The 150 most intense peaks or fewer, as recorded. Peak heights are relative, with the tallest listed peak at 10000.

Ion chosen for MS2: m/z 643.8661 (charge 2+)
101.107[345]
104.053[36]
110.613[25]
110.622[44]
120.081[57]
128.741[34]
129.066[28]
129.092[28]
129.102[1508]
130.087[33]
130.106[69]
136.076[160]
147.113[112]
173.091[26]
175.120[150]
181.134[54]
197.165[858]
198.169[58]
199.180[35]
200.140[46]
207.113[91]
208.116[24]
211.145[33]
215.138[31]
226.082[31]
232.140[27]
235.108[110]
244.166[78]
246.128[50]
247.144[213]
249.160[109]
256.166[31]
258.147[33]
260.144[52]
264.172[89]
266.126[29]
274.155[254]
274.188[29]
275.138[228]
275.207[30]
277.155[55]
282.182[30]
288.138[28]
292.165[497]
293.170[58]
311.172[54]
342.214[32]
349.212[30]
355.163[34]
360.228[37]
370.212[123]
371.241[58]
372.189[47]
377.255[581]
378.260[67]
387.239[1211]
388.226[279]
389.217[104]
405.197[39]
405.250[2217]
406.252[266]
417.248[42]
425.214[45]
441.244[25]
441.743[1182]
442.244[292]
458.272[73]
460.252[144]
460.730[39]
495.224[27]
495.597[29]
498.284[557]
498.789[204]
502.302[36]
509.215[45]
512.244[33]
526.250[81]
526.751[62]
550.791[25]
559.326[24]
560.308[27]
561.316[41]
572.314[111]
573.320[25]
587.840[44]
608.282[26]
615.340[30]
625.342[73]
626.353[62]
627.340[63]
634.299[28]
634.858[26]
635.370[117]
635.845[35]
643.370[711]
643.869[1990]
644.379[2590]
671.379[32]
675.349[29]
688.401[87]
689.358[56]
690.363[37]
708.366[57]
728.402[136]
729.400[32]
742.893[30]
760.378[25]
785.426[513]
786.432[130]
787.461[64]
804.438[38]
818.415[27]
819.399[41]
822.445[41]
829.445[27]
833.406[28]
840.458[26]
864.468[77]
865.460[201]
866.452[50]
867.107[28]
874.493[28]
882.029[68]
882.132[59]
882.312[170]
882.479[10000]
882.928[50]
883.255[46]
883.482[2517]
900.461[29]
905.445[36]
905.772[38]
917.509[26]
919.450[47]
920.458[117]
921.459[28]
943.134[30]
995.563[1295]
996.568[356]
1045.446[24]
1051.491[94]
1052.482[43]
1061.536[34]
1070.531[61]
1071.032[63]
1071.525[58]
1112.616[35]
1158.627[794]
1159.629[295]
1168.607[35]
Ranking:
1. KYIPGGVNSPVR, probability 0.99
PTMs: none; Formula: C58H95N17O16; Calculated monoisotopic mass: 1285.7143 Da; Precursor mass error: +2.6 ppm; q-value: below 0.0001; From protein: Glutamate-1-semialdehyde 2,1-aminomutase (hemL, F0RBQ2); Location: 15-26; Taxon: Cellulophaga lytica
Labelled peaks:
* 101.11 = a1
* 136.08 = immonium Y
* 175.12 = y1
* 211.15 = int(IP)
* 249.16 = int(YI-28)
* 264.17 = a2
* 274.16 = b2-18
* 274.19 = y2
* 275.14 = b2-17
* 277.16 = int(YI)
* 292.17 = b2
* 293.17 = b2+i
* 311.17 = int(PGGV)
* 371.24 = y3
* 377.26 = a3
* 378.26 = a3+i
* 387.24 = b3-18
* 388.23 = b3-17
* 405.25 = b3
* 406.25 = b3+i
* 425.21 = int(PGGVN)
* 441.24 = y4-17
* 441.74 = y9(2+)
* 442.24 = y9(2+)+i
* 458.27 = y4
* 498.28 = y10(2+)
* 498.79 = y10(2+)+i
* 502.30 = b4
* 512.24 = int(PGGVNS)
* 559.33 = b5
* 572.31 = y5
* 573.32 = y5+i
* 634.86 = precursor-18(2+)
* 643.87 = precursor(2+)
* 671.38 = y6
* 728.40 = y7
* 729.40 = y7+i
* 785.43 = y8
* 786.43 = y8+i
* 864.47 = y9-18
* 865.46 = y9-17
* 882.48 = y9
* 883.48 = y9+i
* 995.56 = y10
* 996.57 = y10+i
* 1112.62 = b11
* 1158.63 = y11
* 1159.63 = y11+i

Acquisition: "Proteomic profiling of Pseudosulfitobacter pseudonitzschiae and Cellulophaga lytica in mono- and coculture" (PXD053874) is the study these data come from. The study covers Cellulophaga lytica and Pseudosulfitobacter pseudonitzschiae. Recorded for this sample: material: cells from agar colonies; medium: RMAR agar (1.2% agar). Peptides were generated by digestion with trypsin. Fragmentation was carried out by HCD, with Orbitrap Exploris 480 as the instrument.